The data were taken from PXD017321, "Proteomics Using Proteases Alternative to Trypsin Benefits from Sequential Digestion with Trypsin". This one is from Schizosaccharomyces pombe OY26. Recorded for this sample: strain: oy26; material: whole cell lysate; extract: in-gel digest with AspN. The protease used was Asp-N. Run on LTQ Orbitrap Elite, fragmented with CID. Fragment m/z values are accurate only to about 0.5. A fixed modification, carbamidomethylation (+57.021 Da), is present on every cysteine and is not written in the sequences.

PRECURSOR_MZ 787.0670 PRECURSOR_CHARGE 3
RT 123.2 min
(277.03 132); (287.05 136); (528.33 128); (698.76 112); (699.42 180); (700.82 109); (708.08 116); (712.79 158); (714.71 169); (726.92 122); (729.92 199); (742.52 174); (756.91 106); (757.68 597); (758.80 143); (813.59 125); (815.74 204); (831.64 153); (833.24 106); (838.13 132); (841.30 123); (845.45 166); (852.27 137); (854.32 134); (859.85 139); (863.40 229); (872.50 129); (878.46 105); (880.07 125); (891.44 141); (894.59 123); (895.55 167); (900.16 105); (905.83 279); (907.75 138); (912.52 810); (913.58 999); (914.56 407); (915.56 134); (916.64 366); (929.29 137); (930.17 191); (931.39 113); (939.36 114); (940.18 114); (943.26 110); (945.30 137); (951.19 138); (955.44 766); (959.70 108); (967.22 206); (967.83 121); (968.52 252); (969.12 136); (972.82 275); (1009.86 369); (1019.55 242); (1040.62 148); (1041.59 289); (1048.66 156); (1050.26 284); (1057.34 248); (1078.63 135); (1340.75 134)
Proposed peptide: DMPAIWSLNAQIPRTLQYGNA
Confidence: high
Also possible: none found
PTMs: none
Chemical formula: C105H163N29O31S
Calculated mass: 2358.1791 Da
Bonds covered: 6 of 20
From protein: Probable circularly permuted 1,3-beta-glucanase P23A10.11c YJL171C (SPBP23A10.11c, Q9P7X4)
Organism: Schizosaccharomyces pombe
Residues the ladder does not order: D1-M2, P3-I5, W6-I12, P13-Q17, N20-A21
Identified fragments:
m/z 916.64: y16++
m/z 1050.26: b18++
m/z 968.52: b17++
m/z 1057.34: y19++
m/z 1019.55: y9+
m/z 1078.63: b19++
m/z 1340.75: b12+
m/z 528.33: b5+
m/z 959.70: b17-H2O++